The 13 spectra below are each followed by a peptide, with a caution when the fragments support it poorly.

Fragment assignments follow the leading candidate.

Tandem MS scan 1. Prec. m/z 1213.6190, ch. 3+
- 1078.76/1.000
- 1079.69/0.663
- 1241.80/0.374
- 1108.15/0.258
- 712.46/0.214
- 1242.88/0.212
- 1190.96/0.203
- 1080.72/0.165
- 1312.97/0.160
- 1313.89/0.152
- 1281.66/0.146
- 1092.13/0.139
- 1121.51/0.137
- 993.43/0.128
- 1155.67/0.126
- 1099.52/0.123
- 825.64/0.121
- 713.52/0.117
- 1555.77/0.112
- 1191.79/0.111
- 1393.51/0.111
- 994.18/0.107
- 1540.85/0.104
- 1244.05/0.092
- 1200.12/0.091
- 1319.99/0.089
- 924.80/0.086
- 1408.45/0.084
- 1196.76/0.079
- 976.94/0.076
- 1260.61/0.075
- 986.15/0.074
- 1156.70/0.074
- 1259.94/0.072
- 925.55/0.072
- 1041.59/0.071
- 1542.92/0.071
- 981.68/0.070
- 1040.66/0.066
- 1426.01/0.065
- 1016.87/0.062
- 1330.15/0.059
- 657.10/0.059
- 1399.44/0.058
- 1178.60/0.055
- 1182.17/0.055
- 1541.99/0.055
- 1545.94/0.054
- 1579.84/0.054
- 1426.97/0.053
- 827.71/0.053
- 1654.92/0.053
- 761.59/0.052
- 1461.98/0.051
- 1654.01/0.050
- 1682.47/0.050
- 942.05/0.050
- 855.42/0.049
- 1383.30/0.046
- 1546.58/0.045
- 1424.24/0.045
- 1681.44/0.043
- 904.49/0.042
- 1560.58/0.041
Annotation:
y6	712.46
y7	825.64
y8	924.80
y9	981.68
y10	1078.76
y11	1241.80
y12	1312.97
y13	1426.01
y14	1540.85
y15	1654.01
y22²⁺	1190.96
y31³⁺	1092.13
b8	855.42
b19²⁺	993.43
y30-H2O²⁺	1579.84
y6 M+1	713.52
y10 M+1	1079.69
y11 M+1	1242.88
y12 M+1	1313.89
y13 M+1	1426.97
y14 M+1	1541.99
y15 M+1	1654.92
Peptide matches:
1) MFSPSPAHFGAEPNSNTNVIDLAYPGVLPVVNKR - probable

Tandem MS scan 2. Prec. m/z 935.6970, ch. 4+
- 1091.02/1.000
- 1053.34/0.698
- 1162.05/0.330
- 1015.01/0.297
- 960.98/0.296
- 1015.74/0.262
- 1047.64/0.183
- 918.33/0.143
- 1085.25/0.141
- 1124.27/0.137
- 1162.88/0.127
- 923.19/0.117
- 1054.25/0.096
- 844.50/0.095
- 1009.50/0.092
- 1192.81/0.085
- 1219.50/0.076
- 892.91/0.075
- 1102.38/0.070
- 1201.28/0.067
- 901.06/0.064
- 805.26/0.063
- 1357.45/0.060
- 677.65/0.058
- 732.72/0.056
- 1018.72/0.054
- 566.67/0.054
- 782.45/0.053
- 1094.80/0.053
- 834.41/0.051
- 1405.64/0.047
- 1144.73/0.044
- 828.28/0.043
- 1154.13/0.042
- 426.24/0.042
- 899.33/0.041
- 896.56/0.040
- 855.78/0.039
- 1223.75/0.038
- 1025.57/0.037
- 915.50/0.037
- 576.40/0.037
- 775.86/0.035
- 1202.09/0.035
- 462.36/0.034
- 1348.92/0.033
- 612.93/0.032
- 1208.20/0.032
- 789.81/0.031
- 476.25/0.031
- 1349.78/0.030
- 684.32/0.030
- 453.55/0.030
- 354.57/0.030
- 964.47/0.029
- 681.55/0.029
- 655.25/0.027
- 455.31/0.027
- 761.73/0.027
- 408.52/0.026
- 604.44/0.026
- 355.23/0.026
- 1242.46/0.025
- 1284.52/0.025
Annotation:
y6	782.45
y7	896.56
y8	1009.50
y10	1223.75
y26³⁺	1015.01
y28³⁺	1091.02
b7-NH3	844.50
b8-NH3	915.50
Peptide matches:
1) QENVLNYANEQLEEQNSKGDNVVDINSYKQEK - probable

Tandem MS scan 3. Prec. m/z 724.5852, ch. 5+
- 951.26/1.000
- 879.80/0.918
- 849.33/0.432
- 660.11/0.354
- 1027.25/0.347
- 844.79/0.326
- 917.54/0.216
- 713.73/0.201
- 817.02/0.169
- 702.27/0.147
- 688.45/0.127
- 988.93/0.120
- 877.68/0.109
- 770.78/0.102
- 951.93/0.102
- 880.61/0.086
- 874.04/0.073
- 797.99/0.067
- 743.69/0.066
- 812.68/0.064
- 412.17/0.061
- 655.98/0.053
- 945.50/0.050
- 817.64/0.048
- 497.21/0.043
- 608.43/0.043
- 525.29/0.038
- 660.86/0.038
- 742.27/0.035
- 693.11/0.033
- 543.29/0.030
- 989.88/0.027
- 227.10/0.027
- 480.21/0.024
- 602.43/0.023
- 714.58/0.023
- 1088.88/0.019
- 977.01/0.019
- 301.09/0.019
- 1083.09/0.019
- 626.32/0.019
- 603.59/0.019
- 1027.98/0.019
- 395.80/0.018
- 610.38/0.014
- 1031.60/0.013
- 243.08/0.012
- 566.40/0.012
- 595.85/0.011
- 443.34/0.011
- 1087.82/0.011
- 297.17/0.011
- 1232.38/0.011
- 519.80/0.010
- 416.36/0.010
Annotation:
y5	602.43
y13²⁺	693.11
y14²⁺	743.69
y24³⁺	879.80
y25³⁺	917.54
y26³⁺	951.26
y27³⁺	988.93
y28³⁺	1027.25
b2	227.10
Peptide matches:
1) ILEGQDITLPELGRELENITGHTIADSTGEIKR - probable

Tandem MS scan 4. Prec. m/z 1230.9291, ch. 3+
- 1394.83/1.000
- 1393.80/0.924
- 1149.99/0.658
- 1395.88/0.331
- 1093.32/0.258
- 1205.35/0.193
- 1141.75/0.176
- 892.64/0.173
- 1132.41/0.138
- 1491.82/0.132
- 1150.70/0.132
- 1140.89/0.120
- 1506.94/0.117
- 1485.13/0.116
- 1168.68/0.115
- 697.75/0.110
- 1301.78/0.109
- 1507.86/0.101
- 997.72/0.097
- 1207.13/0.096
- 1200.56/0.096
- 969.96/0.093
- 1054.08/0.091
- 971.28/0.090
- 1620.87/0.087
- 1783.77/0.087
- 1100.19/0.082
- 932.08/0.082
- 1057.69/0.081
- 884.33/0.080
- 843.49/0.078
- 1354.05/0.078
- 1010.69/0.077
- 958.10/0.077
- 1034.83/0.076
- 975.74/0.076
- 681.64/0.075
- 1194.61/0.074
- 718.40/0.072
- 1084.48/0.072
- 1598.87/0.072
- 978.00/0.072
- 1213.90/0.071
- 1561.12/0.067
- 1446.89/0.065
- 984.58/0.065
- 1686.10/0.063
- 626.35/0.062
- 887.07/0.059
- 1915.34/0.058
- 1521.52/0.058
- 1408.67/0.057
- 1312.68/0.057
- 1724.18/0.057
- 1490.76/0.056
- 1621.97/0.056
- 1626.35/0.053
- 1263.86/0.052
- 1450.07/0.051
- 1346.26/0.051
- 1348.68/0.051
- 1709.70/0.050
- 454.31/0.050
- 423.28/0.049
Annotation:
y8	997.72
y12	1393.80
y12²⁺	697.75
y13	1506.94
y14	1620.87
b10	1057.69
b11	1194.61
b13	1408.67
b16	1783.77
b16²⁺	892.64
b19²⁺	1093.32
b20²⁺	1149.99
b27²⁺	1521.52
y10-NH3	1150.70
b20-H2O²⁺	1140.89
y12 M+1	1394.83
y13 M+1	1507.86
y14 M+1	1621.97
Peptide matches:
1) DLDEVKNGDAHVDYLVTWNIPEGITMDQYLAR - probable

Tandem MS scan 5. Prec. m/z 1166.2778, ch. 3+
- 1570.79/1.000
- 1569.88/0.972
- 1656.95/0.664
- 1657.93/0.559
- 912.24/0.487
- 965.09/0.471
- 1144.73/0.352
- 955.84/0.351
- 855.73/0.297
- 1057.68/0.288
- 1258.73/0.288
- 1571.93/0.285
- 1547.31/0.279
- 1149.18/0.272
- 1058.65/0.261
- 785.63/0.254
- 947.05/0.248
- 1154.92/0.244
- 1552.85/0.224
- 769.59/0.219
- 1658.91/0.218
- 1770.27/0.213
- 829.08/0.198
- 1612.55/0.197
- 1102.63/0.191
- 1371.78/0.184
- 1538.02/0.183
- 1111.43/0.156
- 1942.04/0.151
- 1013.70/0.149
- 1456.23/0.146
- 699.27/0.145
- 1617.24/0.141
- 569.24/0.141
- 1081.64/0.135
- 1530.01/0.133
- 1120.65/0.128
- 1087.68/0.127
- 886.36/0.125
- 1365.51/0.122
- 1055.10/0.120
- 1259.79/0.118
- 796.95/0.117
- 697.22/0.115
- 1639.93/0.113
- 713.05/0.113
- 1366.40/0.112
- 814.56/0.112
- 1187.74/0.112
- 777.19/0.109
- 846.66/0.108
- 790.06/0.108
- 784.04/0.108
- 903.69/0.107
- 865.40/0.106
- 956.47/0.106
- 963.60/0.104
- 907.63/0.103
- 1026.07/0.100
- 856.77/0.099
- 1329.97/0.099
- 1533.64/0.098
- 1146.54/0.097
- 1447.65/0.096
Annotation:
y9	1057.68
y10	1144.73
y11	1258.73
y12	1371.78
y14	1569.88
y14²⁺	785.63
y15	1656.95
y15²⁺	829.08
y18	1942.04
y14-NH3	1552.85
y15-NH3	1639.93
b16-H2O²⁺	855.73
b17-H2O²⁺	912.24
b18-H2O²⁺	955.84
b21-H2O²⁺	1111.43
a11	1187.74
y11 M+1	1259.79
y14 M+1	1570.79
y15 M+1	1657.93
Peptide matches:
1) QKPFQLSASVEQVLATLSPTLNSPYDLYGTTK - probable

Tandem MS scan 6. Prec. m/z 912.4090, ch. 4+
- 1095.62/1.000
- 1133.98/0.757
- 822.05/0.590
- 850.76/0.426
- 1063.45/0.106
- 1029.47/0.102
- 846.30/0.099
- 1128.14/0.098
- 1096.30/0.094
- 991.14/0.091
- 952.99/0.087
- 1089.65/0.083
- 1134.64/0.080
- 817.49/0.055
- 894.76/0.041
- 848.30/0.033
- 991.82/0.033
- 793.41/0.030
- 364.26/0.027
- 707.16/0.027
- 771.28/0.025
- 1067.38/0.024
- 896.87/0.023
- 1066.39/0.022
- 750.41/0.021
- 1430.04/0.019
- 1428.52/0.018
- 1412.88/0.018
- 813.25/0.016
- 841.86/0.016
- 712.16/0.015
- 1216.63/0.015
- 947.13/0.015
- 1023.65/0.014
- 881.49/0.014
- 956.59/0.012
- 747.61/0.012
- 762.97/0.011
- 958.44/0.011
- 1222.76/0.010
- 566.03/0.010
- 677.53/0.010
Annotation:
y6	793.41
y11²⁺	707.16
y17²⁺	1067.38
y18³⁺	750.41
y20³⁺	848.30
y24³⁺	991.14
y25³⁺	1029.47
y27³⁺	1095.62
y28³⁺	1133.98
b3	364.26
y27-NH3³⁺ or y27-H2O³⁺	1089.65
Peptide matches:
1) TFDPTDDQGQFFDRGESYQPVIFYHDEHQK - probable

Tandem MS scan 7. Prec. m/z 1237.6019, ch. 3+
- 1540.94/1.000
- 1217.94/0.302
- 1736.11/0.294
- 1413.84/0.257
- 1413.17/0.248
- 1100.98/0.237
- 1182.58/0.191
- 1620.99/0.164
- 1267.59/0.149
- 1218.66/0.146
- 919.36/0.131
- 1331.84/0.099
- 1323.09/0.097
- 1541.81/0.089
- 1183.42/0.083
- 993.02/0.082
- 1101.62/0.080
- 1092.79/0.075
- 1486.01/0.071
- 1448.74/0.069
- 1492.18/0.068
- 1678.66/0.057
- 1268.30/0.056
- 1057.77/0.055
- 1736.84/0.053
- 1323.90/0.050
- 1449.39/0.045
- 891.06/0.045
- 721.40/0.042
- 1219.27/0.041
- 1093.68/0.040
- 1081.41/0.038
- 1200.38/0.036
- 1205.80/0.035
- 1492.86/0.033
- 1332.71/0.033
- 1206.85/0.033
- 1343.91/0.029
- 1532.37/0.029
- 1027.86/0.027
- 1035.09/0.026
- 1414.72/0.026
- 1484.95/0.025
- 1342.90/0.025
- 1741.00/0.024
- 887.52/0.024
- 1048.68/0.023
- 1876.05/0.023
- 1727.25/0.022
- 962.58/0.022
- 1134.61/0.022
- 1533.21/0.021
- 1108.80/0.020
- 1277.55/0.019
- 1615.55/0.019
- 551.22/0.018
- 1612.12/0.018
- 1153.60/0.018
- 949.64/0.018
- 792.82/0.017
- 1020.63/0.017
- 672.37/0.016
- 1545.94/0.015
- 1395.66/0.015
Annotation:
y7	721.40
y13	1205.80
y14	1342.90
y15	1413.84
y16	1484.95
y20²⁺	919.36
y21²⁺	993.02
y23²⁺	1100.98
y24²⁺	1182.58
y25²⁺	1217.94
y26²⁺	1267.59
y28²⁺	1413.17
b8	887.52
b11	1277.55
y13 M+1	1206.85
y15 M+1	1414.72
Peptide matches:
1) LQDDC[Carbamidomethyl]PSAYQVAYSEFGPVVAAHLGSGGLGLGYVGR - likely
2) LQEDC[Carbamidomethyl]PSGYQVAYSEFGPVVAAHLGSGGLGLGYVGR - unlikely

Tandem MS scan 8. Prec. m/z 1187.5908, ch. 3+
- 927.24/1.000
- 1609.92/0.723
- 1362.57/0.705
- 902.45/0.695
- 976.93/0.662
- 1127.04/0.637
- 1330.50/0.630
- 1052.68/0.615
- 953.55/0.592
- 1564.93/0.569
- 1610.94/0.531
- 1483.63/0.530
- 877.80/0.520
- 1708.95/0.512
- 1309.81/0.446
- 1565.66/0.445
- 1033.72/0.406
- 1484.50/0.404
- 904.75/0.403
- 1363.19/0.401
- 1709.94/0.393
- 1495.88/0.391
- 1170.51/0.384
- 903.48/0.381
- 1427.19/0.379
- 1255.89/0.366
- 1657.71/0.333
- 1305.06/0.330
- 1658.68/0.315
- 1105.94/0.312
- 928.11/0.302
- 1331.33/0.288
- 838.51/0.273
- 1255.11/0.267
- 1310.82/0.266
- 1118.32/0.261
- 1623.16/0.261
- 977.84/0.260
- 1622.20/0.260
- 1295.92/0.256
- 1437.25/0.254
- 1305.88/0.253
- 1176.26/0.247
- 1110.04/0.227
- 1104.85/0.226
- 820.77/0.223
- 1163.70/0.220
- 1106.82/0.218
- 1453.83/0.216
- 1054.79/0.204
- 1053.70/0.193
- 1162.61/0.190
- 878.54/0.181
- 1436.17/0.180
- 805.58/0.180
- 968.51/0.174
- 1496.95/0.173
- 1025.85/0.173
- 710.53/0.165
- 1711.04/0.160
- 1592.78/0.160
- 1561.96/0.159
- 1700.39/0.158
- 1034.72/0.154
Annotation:
y7	838.51
y8	953.55
y9	1052.68
y11	1309.81
y12	1495.88
y13	1609.92
y13²⁺	805.58
y14	1708.95
y15²⁺	904.75
y17²⁺	1054.79
y22²⁺	1330.50
y24²⁺	1436.17
b7	902.45
b12	1453.83
b13²⁺	820.77
b14²⁺	877.80
b15²⁺	927.24
b16²⁺	976.93
b17²⁺	1033.72
b18²⁺	1127.04
b20²⁺	1255.11
b21²⁺	1305.06
b22²⁺	1362.57
b24²⁺	1483.63
b25²⁺	1564.93
b26²⁺	1622.20
b27²⁺	1657.71
y13-NH3	1592.78
b21-H2O²⁺	1295.92
y19²⁺ or y10-NH3	1163.70
b7 M+1	903.48
y9 M+1	1053.70
y11 M+1	1310.82
y12 M+1	1496.95
y13 M+1	1610.94
y14 M+1	1709.94
Peptide matches:
1) YQNKRPDYIGAFWNVVNWEKVDELYNATK - confident

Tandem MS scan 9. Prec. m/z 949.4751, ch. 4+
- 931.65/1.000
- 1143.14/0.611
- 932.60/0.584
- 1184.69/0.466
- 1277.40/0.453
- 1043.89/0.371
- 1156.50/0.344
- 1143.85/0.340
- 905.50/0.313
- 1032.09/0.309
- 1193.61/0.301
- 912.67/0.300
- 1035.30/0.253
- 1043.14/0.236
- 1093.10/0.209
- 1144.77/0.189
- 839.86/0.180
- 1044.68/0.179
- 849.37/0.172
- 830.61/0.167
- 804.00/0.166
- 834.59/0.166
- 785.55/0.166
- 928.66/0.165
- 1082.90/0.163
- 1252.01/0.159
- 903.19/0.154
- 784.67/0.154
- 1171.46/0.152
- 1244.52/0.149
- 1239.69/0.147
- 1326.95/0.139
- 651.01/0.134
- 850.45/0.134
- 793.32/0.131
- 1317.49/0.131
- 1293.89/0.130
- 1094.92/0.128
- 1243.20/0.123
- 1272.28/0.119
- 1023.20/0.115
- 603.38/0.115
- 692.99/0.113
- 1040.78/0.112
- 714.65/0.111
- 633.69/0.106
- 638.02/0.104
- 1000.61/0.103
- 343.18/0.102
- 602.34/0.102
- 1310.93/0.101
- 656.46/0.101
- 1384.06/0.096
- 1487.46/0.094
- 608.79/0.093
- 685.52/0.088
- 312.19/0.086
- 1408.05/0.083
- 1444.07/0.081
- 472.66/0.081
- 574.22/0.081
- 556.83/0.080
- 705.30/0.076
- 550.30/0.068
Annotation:
y18²⁺	1032.09
y19²⁺	1082.90
y20²⁺	1156.50
y21²⁺	1184.69
y24²⁺	1277.40
y25²⁺	1326.95
b5	602.34
b7	830.61
b10	1143.85
b14²⁺	714.65
y9-H2O²⁺	550.30
b10 M+1	1144.77
Peptide matches:
1) EKDDNDLSILVGGAGFTGVEFLGELTDRIPELC[Carbamidomethyl]SK - possible

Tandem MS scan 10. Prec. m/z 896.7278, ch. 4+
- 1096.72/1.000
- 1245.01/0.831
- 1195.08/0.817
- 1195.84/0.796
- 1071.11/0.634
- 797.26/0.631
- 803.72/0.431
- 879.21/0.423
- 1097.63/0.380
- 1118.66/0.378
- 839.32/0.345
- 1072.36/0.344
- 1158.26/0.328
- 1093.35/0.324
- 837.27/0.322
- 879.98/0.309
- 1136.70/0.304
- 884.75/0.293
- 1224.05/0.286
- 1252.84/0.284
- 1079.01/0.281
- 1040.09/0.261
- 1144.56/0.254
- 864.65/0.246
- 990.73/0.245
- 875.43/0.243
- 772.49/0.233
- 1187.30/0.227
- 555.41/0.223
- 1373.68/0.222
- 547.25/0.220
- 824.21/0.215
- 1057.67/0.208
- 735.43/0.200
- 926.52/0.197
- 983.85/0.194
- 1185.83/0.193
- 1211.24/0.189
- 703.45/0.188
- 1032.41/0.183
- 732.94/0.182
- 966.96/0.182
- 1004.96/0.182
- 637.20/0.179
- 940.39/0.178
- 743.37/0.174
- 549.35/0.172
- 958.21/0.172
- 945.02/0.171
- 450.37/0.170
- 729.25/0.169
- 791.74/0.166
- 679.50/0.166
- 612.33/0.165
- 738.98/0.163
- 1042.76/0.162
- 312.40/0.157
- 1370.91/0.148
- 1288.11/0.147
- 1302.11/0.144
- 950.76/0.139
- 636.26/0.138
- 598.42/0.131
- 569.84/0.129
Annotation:
y4	450.37
y5	549.35
y6	636.26
y7	735.43
y10	1096.72
y12	1252.84
y15²⁺	791.74
b6	598.42
b17²⁺	966.96
b22²⁺	1195.08
b23²⁺	1245.01
b19-H2O²⁺	1042.76
b20-H2O²⁺	1093.35
y10 M+1	1097.63
Peptide matches:
1) LNVTAVYTIEQVKEITEAVTEGVPTYVSVFAGR - probable

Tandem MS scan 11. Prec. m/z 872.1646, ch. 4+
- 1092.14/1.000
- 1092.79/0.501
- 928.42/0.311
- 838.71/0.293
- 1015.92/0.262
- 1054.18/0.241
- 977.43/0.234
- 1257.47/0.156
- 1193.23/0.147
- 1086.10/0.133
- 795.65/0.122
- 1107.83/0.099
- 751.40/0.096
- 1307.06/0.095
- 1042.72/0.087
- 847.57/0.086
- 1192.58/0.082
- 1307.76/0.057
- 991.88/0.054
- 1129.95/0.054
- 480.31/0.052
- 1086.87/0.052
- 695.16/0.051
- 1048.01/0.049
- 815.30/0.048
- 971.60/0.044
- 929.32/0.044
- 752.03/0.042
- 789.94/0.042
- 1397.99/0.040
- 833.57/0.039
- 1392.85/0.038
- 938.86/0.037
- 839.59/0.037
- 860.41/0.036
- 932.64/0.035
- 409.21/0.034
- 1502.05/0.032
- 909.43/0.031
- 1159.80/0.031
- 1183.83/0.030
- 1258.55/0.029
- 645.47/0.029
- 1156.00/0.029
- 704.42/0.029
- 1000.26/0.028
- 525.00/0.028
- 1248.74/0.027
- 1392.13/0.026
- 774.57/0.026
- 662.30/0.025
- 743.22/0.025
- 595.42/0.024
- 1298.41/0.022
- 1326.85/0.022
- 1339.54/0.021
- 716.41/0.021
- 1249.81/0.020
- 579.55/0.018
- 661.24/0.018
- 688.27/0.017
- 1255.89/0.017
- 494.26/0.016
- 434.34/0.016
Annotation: no assignments
Peptide matches: unidentified

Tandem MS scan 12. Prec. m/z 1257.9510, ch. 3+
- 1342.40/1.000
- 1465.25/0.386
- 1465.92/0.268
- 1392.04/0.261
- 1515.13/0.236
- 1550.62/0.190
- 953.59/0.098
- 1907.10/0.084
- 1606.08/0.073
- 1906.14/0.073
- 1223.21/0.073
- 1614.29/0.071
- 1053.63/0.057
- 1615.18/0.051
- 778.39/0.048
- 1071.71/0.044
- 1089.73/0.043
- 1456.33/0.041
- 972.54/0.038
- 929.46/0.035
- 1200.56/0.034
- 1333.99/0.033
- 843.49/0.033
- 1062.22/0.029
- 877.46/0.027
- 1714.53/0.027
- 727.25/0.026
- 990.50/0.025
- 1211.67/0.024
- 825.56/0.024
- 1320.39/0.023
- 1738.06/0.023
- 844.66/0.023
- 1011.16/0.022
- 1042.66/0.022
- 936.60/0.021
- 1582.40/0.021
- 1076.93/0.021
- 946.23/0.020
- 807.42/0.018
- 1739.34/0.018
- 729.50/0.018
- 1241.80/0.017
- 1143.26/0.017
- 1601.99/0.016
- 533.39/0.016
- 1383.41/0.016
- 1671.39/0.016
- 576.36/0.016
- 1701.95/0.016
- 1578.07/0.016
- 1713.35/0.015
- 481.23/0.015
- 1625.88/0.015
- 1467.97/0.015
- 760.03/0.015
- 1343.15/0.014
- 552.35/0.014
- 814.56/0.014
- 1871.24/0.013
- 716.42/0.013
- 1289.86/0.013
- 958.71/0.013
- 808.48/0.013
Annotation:
y19	1906.14
y19²⁺	953.59
b27²⁺	1342.40
y19 M+1	1907.10
Peptide matches:
1) LGIVGEM[Oxidation]ADLAAC[Carbamidomethyl]AAHQAAQPGHQRGGKDGAVIGSEGR - possible

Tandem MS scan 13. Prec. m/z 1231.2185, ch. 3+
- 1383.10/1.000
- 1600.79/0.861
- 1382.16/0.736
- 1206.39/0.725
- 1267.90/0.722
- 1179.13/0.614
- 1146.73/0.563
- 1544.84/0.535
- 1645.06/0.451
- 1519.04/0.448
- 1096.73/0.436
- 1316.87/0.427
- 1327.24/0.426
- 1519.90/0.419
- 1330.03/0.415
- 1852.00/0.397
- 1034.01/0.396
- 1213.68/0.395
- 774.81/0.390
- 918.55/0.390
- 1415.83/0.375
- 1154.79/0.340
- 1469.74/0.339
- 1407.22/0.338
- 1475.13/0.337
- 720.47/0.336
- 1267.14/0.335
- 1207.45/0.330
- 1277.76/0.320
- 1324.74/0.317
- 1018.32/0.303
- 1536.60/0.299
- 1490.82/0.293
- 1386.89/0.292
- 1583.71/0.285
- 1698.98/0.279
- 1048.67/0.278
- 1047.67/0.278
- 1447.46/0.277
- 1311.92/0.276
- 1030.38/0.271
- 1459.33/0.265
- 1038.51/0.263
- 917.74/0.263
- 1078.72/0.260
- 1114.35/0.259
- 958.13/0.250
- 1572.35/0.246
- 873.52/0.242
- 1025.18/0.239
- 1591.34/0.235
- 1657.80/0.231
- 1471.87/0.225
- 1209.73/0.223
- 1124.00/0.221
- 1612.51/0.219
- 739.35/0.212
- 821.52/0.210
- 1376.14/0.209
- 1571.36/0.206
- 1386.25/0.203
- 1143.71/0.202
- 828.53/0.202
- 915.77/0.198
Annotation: no assignments
Peptide matches: none found

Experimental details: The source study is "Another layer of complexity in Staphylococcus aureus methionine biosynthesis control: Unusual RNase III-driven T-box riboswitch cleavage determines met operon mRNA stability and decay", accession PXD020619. The biological material was derived from Staphylococcus aureus subsp. aureus str. Newman. Protease for the digest: trypsin. MS2 resolution: low (0.5 m/z tolerance).